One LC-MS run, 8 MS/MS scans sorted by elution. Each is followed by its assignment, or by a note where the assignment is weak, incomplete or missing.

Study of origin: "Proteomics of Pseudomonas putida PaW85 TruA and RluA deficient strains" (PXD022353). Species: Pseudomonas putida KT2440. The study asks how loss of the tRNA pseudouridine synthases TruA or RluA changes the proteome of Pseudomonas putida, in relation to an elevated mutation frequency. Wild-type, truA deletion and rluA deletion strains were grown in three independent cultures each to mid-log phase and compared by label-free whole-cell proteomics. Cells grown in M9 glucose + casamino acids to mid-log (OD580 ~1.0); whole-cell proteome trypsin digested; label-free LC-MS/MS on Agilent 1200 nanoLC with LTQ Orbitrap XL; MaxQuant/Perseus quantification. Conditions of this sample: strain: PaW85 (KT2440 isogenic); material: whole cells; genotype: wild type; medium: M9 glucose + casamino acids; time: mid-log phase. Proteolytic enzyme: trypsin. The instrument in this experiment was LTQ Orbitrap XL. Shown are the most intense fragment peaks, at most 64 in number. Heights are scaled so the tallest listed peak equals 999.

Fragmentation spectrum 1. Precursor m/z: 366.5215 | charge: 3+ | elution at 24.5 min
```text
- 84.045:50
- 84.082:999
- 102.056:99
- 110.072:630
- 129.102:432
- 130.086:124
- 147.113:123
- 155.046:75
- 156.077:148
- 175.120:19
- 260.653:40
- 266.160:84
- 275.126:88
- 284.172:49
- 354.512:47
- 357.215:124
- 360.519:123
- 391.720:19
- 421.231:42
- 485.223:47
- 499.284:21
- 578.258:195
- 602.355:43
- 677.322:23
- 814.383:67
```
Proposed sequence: ERYEVHHK [99%]
Matched intensity: 85% | Cleavages seen: 4 of 7 | Protein match: Chaperone protein ClpB (clpB, Q88Q71) | Protein's organism: Pseudomonas putida | Residues whose order the peaks leave open: E1-E4
Peak labels: 84.082 = imm K-NH3, 110.072 = imm H, 129.102 = y(1)-H2O, 578.258 = b(4), 130.086 = y(1)-NH3, 147.113 = y(1), 360.519 = precursor-H2O 3+, 102.056 = a(1), 275.126 = int(HH), 266.160 = y(2)-H2O, 814.383 = b(6), 84.045 = imm E-H2O, 284.172 = y(2), 421.231 = y(3), 260.653 = y(4) 2+, 677.322 = b(5)

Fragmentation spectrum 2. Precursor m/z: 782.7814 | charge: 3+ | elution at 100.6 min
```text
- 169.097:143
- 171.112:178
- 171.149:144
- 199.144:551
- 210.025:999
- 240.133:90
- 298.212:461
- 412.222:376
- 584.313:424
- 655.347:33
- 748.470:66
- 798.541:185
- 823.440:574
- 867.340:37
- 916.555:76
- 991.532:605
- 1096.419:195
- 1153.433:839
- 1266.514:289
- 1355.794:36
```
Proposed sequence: VAAPTPAPAKPLVAAPAPAAPAPSGR [60%]; else other [40%]
Peak labels: 991.532 = y(11), 823.440 = y(9), 584.313 = y(6), 412.222 = y(9) 2+, 171.112 = b(2), 240.133 = int(AAP), 1355.794 = b(15), 655.347 = y(7)

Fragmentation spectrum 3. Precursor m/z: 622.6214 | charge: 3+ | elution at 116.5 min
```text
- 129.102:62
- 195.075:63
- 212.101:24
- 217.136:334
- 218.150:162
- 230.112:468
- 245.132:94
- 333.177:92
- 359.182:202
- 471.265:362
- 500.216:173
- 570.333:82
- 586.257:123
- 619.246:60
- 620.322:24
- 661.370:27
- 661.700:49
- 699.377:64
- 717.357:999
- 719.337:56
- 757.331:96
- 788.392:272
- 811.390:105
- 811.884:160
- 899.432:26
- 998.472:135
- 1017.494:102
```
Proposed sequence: TQSAAC(cam)VMTQAPGMVDAK [90%]
Matched intensity: 60% | Cleavages seen: 7 of 17 | Protein match: Aspartate--tRNA(Asp/Asn) ligase (aspS, Q88NJ4) | Protein's organism: Pseudomonas putida | Residues whose order the peaks leave open: T1-Q2, S3-C6, V7-M8, T9-Q10, P12-V15, A17-K18
Peak labels: 717.357 = y(7), 230.112 = b(2), 788.392 = y(8), 359.182 = y(7) 2+, 500.216 = int(PGMVD), 218.150 = y(2), 1017.494 = y(10), 333.177 = y(3), 129.102 = y(1)-H2O, 619.246 = b(6), 899.432 = y(9)-NH3, 212.101 = b(2)-H2O

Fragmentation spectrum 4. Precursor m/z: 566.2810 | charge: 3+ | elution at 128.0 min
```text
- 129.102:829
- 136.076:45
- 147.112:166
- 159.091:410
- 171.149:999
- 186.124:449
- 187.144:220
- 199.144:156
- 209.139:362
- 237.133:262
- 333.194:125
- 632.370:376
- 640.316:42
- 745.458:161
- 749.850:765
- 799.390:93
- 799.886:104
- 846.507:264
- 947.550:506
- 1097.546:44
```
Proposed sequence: VVSDQAYKESWAWK [90%]
Matched intensity: 59% | Cleavages seen: 5 of 13 | Protein match: Sorbitol dehydrogenase (PP_1660, Q88MB4) | Protein's organism: Pseudomonas putida | Residues whose order the peaks leave open: S3-A6, Y7-A12
Peak labels: 171.149 = a(2), 129.102 = y(1)-H2O, 749.850 = y(12) 2+, 159.091 = imm W, 147.112 = y(1), 199.144 = b(2), 333.194 = y(2), 799.886 = y(13) 2+ iso1, 799.390 = y(13) 2+, 136.076 = imm Y, 1097.546 = y(8), 640.316 = y(10)-NH3 2+

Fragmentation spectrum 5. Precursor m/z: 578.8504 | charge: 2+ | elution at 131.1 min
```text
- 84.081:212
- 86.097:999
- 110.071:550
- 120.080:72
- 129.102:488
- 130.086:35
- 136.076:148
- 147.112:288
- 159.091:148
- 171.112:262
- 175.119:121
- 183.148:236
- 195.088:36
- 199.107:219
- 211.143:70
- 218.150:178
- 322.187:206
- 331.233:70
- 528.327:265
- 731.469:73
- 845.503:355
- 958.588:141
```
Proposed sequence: TPLNSSLILAK [99%]
Matched intensity: 75% | Cleavages seen: 7 of 10 | Protein match: histidine kinase (PP_3761, Q88GG3) | Protein's organism: Pseudomonas putida | Residues whose order the peaks leave open: S5-I8
Peak labels: 86.097 = imm L/I, 129.102 = y(1)-H2O, 845.503 = y(8), 147.112 = y(1), 528.327 = y(10) 2+, 171.112 = a(2), 183.148 = int(PL-CO), 199.107 = b(2), 84.081 = imm K-NH3, 218.150 = y(2), 958.588 = y(9), 731.469 = y(7), 331.233 = y(3), 211.143 = int(PL), 130.086 = y(1)-NH3

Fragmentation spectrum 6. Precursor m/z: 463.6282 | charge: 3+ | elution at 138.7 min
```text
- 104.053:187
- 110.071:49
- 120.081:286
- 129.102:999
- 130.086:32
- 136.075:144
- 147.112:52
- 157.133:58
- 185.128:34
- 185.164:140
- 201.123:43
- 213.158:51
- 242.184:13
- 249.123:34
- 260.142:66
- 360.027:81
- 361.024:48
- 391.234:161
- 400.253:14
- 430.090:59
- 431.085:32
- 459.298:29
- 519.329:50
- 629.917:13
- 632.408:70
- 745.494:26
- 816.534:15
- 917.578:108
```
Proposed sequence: MKLVTAIIKPFK [99%]
Matched intensity: 72% | Cleavages seen: 8 of 11 | Protein match: Activator of NRII(GlnL/NtrB) phosphatase (glnK, Q88CE7) | Protein's organism: Pseudomonas putida | Residues whose order the peaks leave open: M1-K2, L3-V4, P10-F11
Peak labels: 129.102 = y(1)-H2O, 120.081 = imm F, 104.053 = imm M, 391.234 = y(3), 917.578 = y(8), 632.408 = y(5), 260.142 = b(2), 147.112 = y(1), 519.329 = y(4), 130.086 = y(1)-NH3, 459.298 = y(8) 2+, 745.494 = y(6), 816.534 = y(7), 400.253 = y(7)-NH3 2+

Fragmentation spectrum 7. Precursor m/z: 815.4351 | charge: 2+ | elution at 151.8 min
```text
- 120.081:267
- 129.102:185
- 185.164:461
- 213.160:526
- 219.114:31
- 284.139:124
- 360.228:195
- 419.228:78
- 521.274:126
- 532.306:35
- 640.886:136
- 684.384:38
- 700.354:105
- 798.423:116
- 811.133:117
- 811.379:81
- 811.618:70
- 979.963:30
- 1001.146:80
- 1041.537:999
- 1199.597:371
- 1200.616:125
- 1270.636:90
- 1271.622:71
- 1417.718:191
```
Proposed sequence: IVFAGTPEFAAEHLK [90%]
Matched intensity: 79% | Cleavages seen: 4 of 14 | Protein match: Methionyl-tRNA formyltransferase (fmt, Q88RR2) | Protein's organism: Pseudomonas putida | Residues whose order the peaks leave open: I1-V2, G5-T6, P7-K15
Peak labels: 1041.537 = y(9), 213.160 = b(2), 185.164 = a(2), 1199.597 = y(11), 120.081 = imm F, 360.228 = b(3), 1417.718 = y(13), 129.102 = y(1)-H2O, 521.274 = y(9) 2+, 798.423 = y(7)-NH3, 700.354 = y(13)-H2O 2+, 1270.636 = y(12), 219.114 = int(FA)

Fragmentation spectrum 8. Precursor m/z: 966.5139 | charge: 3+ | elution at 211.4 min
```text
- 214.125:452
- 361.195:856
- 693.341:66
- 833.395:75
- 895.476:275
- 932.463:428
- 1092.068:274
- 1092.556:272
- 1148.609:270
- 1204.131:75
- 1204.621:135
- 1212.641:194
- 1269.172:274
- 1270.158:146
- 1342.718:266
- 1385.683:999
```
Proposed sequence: NVFLQLNADKIAGKPENIVENMINGR [90%]
Matched intensity: 63% | Cleavages seen: 8 of 25 | Protein match: Elongation factor Ts (tsf, Q88MH9) | Protein's organism: Pseudomonas putida | Residues whose order the peaks leave open: N1-V2, N7-K14, P15-I18, E20-R26
Peak labels: 1385.683 = y(12), 932.463 = y(8), 895.476 = y(24) 3+, 1269.172 = y(23) 2+, 1092.068 = y(20) 2+, 1148.609 = y(21) 2+, 1342.718 = y(24) 2+, 1212.641 = y(22) 2+, 1204.131 = y(22)-NH3 2+, 833.395 = y(7), 693.341 = y(12) 2+